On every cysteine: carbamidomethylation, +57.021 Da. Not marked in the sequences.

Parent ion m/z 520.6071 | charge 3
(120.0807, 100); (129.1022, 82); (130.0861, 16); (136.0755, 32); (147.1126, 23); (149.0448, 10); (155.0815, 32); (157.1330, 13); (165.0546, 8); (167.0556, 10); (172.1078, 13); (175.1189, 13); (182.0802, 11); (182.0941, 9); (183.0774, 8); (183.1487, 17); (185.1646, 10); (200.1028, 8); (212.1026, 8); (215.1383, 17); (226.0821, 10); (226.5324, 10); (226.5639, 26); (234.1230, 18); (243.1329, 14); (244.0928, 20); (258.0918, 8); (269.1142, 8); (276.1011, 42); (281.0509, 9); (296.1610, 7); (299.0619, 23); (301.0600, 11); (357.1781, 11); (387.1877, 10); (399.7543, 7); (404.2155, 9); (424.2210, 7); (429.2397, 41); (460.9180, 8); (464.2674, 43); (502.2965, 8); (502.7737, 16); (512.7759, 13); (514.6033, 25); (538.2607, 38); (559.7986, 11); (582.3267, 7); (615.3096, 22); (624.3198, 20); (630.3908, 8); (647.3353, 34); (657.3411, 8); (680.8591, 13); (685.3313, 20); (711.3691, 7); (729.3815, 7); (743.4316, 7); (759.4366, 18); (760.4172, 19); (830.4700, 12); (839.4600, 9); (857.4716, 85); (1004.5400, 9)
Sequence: QALENFPIKDQEK (99%)
Protein match: Short-chain dehydrogenase (Ferpe_0485, H9UAT0) | Observed mass: 1558.799 Da
Assignments: 120.0807 -> imm F | 129.1022 -> y1-H2O | 130.0861 -> y1-NH3 | 147.1126 -> y1 | 172.1078 -> a2 | 182.0941 -> b2-H2O | 183.0774 -> b2-NH3 | 200.1028 -> b2 | 215.1383 -> int(LE-CO) | 226.0821 -> int(EN-H2O) | 243.1329 -> int(LE) | 244.0928 -> int(EN) | 296.1610 -> b3-NH3 | 357.1781 -> int(LEN) | 387.1877 -> y3-NH3 | 404.2155 -> y3 | 424.2210 -> b4-H2O | 429.2397 -> y7 2+ | 502.7737 -> y8 2+ | 512.7759 -> b9-NH3 2+ | 514.6033 -> parent-H2O 3+ | 538.2607 -> b5-H2O | 559.7986 -> y9 2+ | 582.3267 -> int(PIKDQ) | 615.3096 -> y10-H2O 2+ | 624.3198 -> y10 2+ | 647.3353 -> y5 | 680.8591 -> y11 2+ | 685.3313 -> b6-H2O | 711.3691 -> int(PIKDQE) | 760.4172 -> y6 | 839.4600 -> y7-H2O | 857.4716 -> y7 | 1004.5400 -> y8

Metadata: Source species: Fervidobacterium pennivorans DSM 9078. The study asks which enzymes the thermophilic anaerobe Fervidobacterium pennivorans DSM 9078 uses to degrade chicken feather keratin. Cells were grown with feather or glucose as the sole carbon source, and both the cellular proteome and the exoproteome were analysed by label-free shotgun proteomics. Sample details: strain: DSM 9078; genome: CP003260. The protease here was trypsin. MS/MS acquired on Orbitrap Exploris 480.